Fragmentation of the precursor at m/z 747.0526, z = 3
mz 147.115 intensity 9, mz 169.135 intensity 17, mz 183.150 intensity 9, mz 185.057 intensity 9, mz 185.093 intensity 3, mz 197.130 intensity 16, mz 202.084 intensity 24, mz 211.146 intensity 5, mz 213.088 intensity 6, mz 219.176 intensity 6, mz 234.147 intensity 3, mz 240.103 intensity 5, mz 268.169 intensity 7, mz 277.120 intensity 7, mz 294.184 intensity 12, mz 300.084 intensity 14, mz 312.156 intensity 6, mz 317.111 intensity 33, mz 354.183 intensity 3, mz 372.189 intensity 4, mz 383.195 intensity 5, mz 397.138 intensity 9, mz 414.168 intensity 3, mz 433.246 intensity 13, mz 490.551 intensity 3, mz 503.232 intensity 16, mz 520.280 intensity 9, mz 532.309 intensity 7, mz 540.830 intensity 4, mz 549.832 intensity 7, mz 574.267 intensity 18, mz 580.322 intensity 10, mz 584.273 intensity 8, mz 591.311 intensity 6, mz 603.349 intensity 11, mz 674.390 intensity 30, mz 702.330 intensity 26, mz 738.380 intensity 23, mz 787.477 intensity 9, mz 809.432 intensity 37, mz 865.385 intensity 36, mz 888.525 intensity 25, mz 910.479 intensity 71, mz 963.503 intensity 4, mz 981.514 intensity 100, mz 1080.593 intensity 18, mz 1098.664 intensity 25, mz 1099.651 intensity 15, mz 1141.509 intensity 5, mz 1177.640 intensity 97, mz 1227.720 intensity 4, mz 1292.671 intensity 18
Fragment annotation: 147.12: y1, 234.15: y2, 354.18: b3-H2O, 372.19: b3, 433.25: y5, 503.23: b4, 532.31: y6, 540.83: y12-H2O^2, 549.83: y12^2, 574.27: b5, 603.35: y7, 674.39: y8, 702.33: b6, 787.48: y9, 865.39: b7, 888.53: y10, 1098.66: y12, 1141.51: b9, 1227.72: y13
Interpretation: (cam)-VSQMAQYFEPLTLAAVGAASK, 0.75; another sequence or form, 0.25
Precursor neutral mass: 2238.136 Da

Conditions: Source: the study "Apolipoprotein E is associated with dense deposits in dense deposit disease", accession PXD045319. The analysed material came from Homo sapiens. Conditions of this sample: material: laser-microdissected glomeruli (FFPE kidney biopsy); clinical group: C3 glomerulonephritis. Enzyme: trypsin.